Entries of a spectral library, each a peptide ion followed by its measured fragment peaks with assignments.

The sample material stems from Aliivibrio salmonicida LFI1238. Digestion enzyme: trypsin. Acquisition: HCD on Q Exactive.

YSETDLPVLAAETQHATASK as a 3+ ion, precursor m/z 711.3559
147.113, 124 (y1)
169.133, 514
175.119, 187
178.086, 293
185.092, 86
189.087, 117
191.085, 109
195.076, 182
197.128, 570
199.071, 138
199.108, 236
201.123, 101
205.097, 171
211.144, 93
213.087, 164
216.065, 98
216.098, 140
217.082, 343
219.080, 197
223.108, 583 (a2)
227.102, 389
230.113, 89
233.092, 374 (b2-H2O)
234.145, 155 (y2)
251.102, 295 (b2)
268.165, 102
300.118, 100
305.182, 110 (y3)
306.159, 84
310.103, 101
310.138, 100
310.212, 385 (internal LPV)
320.124, 261
328.114, 152 (internal ETD-H2O)
328.150, 146
330.166, 105 (internal TDL)
332.164, 200
346.124, 161 (internal ETD)
362.134, 179 (b3-H2O)
381.249, 163 (internal PVLA)
406.229, 142 (y4)
415.145, 129
433.156, 127 (internal SETD)
437.200, 134
456.209, 113
477.267, 140 (y5)
542.767, 160
551.773, 346
614.323, 385 (y6)
647.336, 1000
760.358, 136
775.395, 246
843.432, 215 (y8)
873.442, 128
876.442, 535
972.473, 254 (y9)
1005.485, 177
1020.510, 196
1043.511, 456 (y10)
1091.547, 210
1102.538, 405
1114.548, 533 (y11)
1227.633, 349 (y12)
1423.755, 337 (y14)
Est. probability: 99%

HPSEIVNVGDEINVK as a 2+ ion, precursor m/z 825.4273
129.102, 72 (y1-H2O)
130.086, 61 (y1-NH3)
147.113, 124 (y1)
157.097, 18 (internal VG)
167.081, 19 (internal PS-H2O)
185.092, 31 (internal PS)
186.124, 47 (internal VN-CO)
214.118, 42 (internal VN)
217.082, 19 (internal SE)
228.134, 41 (internal IN)
235.119, 1000 (b2)
245.077, 27 (internal DE)
246.181, 96 (y2)
274.129, 107
286.128, 20
296.124, 57 (internal PSE-H2O)
302.098, 37 (internal GDE)
304.140, 49 (b3-H2O)
312.155, 19 (internal SEI-H2O)
314.134, 102 (internal PSE)
330.166, 22 (internal SEI)
343.197, 65 (y3-NH3)
360.224, 135 (y3)
399.223, 36
427.218, 69 (internal PSEI)
433.182, 22 (b4-H2O)
451.193, 23 (b4)
473.308, 67 (y4)
515.210, 20
526.287, 25 (internal PSEIV)
546.267, 23 (b5-H2O)
564.278, 33 (b5)
580.272, 17 (b11-H2O 2+)
602.350, 78 (y5)
628.293, 28
645.335, 38 (b6-H2O)
663.345, 41 (b6)
717.377, 19 (y6)
739.399, 21
756.897, 22 (y14 2+)
757.402, 25 (y14 2+ M+1)
759.378, 39 (b7-H2O)
774.398, 108 (y7)
777.388, 37 (b7)
807.915, 20
816.422, 250 (precursor-H2O 2+)
858.446, 36 (b8-H2O)
873.466, 41 (y8)
876.456, 43 (b8)
915.466, 18 (b9-H2O)
987.510, 89 (y9)
1030.495, 55 (b10-H2O)
1048.504, 26 (b10)
1086.578, 72 (y10)
1159.537, 81 (b11-H2O)
1177.548, 57 (b11)
1199.663, 30 (y11)
1272.622, 27 (b12-H2O)
1290.634, 20 (b12)
1328.704, 37 (y12)
1386.666, 31 (b13-H2O)
1397.727, 47 (y13-H2O)
1415.737, 88 (y13)
1512.791, 35 (y14)
Est. probability: 99%

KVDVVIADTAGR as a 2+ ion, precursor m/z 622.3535
86.097, 338 (imm. L/I)
92.174, 25
101.071, 69
101.108, 86 (a1)
102.055, 77
110.072, 261
112.087, 24 (imm. R-NH3)
115.087, 22
120.081, 117
129.102, 1000
130.086, 51
136.076, 45
138.055, 32
141.102, 40
143.118, 48
147.113, 71
158.092, 31 (y1-NH3)
159.076, 22 (internal AD-CO)
169.097, 25
171.077, 25
172.108, 23
173.128, 32
175.119, 104 (y1)
183.149, 146
185.165, 23
187.071, 24 (internal AD)
187.108, 21 (internal VD-CO)
198.087, 23
199.108, 25
200.139, 58
200.175, 47 (a2)
210.160, 34 (b2-H2O)
211.144, 26 (b2-NH3)
215.103, 32 (internal VD)
226.082, 22
226.118, 23
228.134, 41
228.170, 65 (b2)
244.092, 36
253.093, 28
284.160, 21
314.170, 57 (internal VDV)
325.187, 47 (b3-H2O)
326.171, 40 (b3-NH3)
343.197, 74 (b3)
390.209, 31
404.225, 155 (y4)
414.271, 60 (a4)
442.265, 47 (b4)
462.267, 23 (b9-H2O 2+)
513.339, 41 (a5)
518.268, 63
519.249, 46 (y5)
541.333, 31 (b5)
590.289, 120 (y6)
613.804, 31
631.355, 33
703.373, 193 (y7)
759.414, 24
802.441, 193 (y8)
815.471, 23
901.508, 83 (y9)
1016.536, 192 (y10)
1115.606, 66 (y11)
Est. probability: 99%

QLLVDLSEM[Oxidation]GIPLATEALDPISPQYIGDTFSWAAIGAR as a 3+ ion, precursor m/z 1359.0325
282.181, 201 (internal PLA)
284.124, 58 (internal ATE-H2O)
298.176, 245 (internal PIS)
302.134, 100 (internal ATE)
303.177, 731 (y3)
313.150, 63 (internal SPQ)
326.171, 65 (internal LDP)
328.186, 78 (internal LVD)
338.207, 105 (b3-NH3)
355.234, 168 (b3)
365.218, 172
383.229, 100 (internal PLAT)
389.182, 330 (internal PQY)
413.203, 61 (internal DPIS)
416.261, 234 (y4)
437.275, 87 (b4-NH3)
448.219, 56
474.271, 67
476.214, 136 (internal SPQY)
487.299, 293 (y5)
494.261, 112
502.266, 116 (internal PQYI)
506.228, 56
512.271, 156 (internal PLATE)
530.246, 56
534.223, 68
551.319, 99 (b5-H2O)
552.301, 158 (b5-NH3)
558.336, 304 (y6)
565.298, 84
569.330, 75 (b5)
583.309, 206 (internal PLATEA)
589.298, 86
665.386, 119 (b6-NH3)
674.314, 62 (internal PQYIGD)
682.415, 77 (b6)
686.350, 71 (internal PISPQY)
696.393, 80
744.414, 135 (y7)
762.334, 63
793.408, 105
799.434, 73
811.419, 496
831.447, 241 (y8)
876.938, 163 (y16 2+)
978.515, 152 (y9)
1021.554, 62
1025.524, 93 (y19 2+)
1079.563, 362 (y10)
1084.533, 69 (b10-H2O)
1085.525, 82 (b10-NH3)
1102.544, 188 (b10)
1108.589, 58
1187.635, 90 (a11)
1194.589, 141 (y11)
1197.618, 145 (b11-H2O)
1215.629, 348 (b11)
1251.611, 1000 (y12)
1364.696, 358 (y13)
1527.758, 246 (y14)
1752.869, 547 (y16)
1839.901, 254 (y17)
2050.039, 253 (y19)
2166.069, 79
Est. probability: 99%

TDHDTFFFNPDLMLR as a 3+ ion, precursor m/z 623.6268
129.102, 542
130.065, 506
132.081, 105
133.043, 231
136.076, 345
147.113, 87
157.097, 128
157.133, 132
158.092, 83 (y1-NH3)
159.077, 68
159.092, 1000
166.086, 79
169.133, 102
170.060, 83
173.128, 59
175.119, 448 (y1)
185.128, 71
186.124, 96
187.071, 77
197.129, 118
199.181, 61
200.103, 87
201.123, 81
213.087, 111
217.136, 79
221.084, 62
225.043, 113
233.164, 60
239.094, 181
262.118, 89
267.149, 70
271.176, 136 (y2-NH3)
276.065, 154
288.203, 153 (y2)
295.103, 80
299.062, 70
300.155, 72
317.128, 76
326.171, 73 (internal PDL)
372.707, 134 (y6 2+)
391.091, 277
412.702, 114
416.261, 172
419.244, 74 (y3)
469.167, 67 (b4)
470.272, 59
487.298, 811
532.327, 337 (y4)
600.382, 327
620.320, 82
634.326, 110
647.354, 154 (y5)
668.199, 58
671.419, 377
699.270, 84 (b6-H2O)
717.285, 114 (b6)
744.406, 499 (y6)
786.446, 638
816.439, 207
824.287, 62
846.342, 59 (b7-H2O)
857.483, 258
864.352, 103 (b7)
869.416, 78
Est. probability: 99%

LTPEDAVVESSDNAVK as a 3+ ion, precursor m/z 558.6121
120.081, 181
129.102, 1000 (y1-H2O)
130.086, 268 (y1-NH3)
136.076, 381
142.123, 196
143.118, 91
147.113, 438 (y1)
152.107, 84
159.113, 243 (y3 2+)
169.133, 205
171.113, 83
175.119, 170
178.134, 103
185.165, 174
187.108, 208
187.144, 393 (a2)
197.128, 98 (b2-H2O)
199.108, 110
201.123, 158
213.160, 220
215.139, 285 (b2)
221.128, 283
223.155, 587
227.102, 164
229.118, 126
230.150, 98
235.108, 99
240.134, 120
243.055, 166
246.181, 194 (y2)
248.160, 293
249.123, 131
251.150, 655
258.145, 150
268.165, 88
312.155, 120
334.175, 142
342.129, 451 (internal PED)
413.166, 359 (internal PEDA)
418.266, 132
431.260, 109 (y4)
475.177, 92
484.239, 201
504.282, 99
512.235, 254 (internal PEDAV)
546.288, 98 (y5)
569.803, 125
573.335, 144
586.210, 85
627.356, 494
633.319, 144 (y6)
648.328, 115
689.376, 137
708.355, 95 (b7-H2O)
720.351, 369 (y7)
754.425, 177
795.388, 94
802.458, 101
831.382, 117 (y8-H2O)
849.394, 302 (y8)
864.518, 350
868.501, 227
948.462, 166 (y9)
977.601, 120
Est. probability: 99%